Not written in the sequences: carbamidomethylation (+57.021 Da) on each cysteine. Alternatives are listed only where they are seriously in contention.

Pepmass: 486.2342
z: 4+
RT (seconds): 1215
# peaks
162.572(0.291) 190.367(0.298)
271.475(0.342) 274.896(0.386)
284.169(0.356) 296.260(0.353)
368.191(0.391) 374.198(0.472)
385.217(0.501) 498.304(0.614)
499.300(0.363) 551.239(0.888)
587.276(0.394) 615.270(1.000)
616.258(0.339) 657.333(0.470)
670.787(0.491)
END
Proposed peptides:
#1 KAGQLSQGAAEEDHGCRK (good)
Molecular formula: C77H128N28O29S; Matched intensity: 59%; Cleavages seen: 5 of 17; From protein: C-type mannose receptor 2 (MRC2, Q9UBG0); Residues: 506-523; Neutral mass: 1940.908 Da; Order not shown by the fragments: K1-Q4, S6-Q7, G8-A9, A10-D13, H14-K18
Interpreted peaks: y5 = 657.333, y9++ = 551.239, y11++ = 615.270, b4 = 385.217, b5 = 498.304, y12-NH3++ = 670.787, b4-NH3 = 368.191, b6-H2O++ = 284.169

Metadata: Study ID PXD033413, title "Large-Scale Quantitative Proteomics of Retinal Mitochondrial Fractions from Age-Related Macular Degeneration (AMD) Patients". Sampled organism(s): Homo sapiens. Sample details: material: retinal pigment epithelium, organelle-enriched fraction; clinical group: early AMD (Minnesota Grading System stage 2). Digested with trypsin. Data were collected on Orbitrap Fusion Lumos.